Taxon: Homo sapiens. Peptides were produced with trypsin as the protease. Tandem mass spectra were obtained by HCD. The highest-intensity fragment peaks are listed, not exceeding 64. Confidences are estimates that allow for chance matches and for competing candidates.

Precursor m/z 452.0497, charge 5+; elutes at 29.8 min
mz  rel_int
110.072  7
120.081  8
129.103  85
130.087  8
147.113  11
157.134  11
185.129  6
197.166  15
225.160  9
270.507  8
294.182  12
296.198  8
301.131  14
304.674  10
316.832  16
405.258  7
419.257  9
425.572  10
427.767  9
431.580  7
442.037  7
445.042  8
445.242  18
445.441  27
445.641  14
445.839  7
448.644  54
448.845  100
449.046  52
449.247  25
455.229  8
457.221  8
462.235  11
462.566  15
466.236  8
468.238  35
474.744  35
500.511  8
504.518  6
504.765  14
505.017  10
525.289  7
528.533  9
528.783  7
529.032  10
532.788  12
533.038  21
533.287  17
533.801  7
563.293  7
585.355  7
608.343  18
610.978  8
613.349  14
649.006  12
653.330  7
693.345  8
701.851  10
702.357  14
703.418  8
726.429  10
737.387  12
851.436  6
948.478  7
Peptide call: KLALKYHPDKNPNEGEKFK (prob. 99%)
PTMs: none
Molecular formula: C103H162N28O29
Intensity explained: 63%
Bond coverage: 9 of 18
Protein match: DnaJ homolog subfamily A member 1 (DNAJA1, P31689)
Protein's organism: Homo sapiens
Measured neutral mass: 2255.212 Da
Fragment annotation: precursor-NH3^5 isotope = 448.845; y1-H2O+ = 129.103; precursor-NH3^5 = 448.644; precursor-NH3^5 2nd isotope = 449.046; y12+++ = 468.238; y8++ = 474.744; precursor-NH3^5 3rd isotope = 449.247; y5+ = 608.343; y8+++ = 316.832; y12++ isotope = 702.357; y6+ = 737.387; y2+ = 294.182; internal GEKF = 462.235; y1+ = 147.113; y5++ = 304.674; y12++ = 701.851; b7++ = 427.767; b7-NH3++ = 419.257; b2-NH3+ = 225.160; y8-NH3++ = 466.236; y15+++ = 610.978; imm. F = 120.081; internal PDKN = 455.229; y12-NH3++ = 693.345; y1-NH3+ = 130.087; b3-NH3+ = 296.198; imm. H = 110.072; y8+ = 948.478; y11++ = 653.330; b9-NH3++ = 525.289; y7+ = 851.436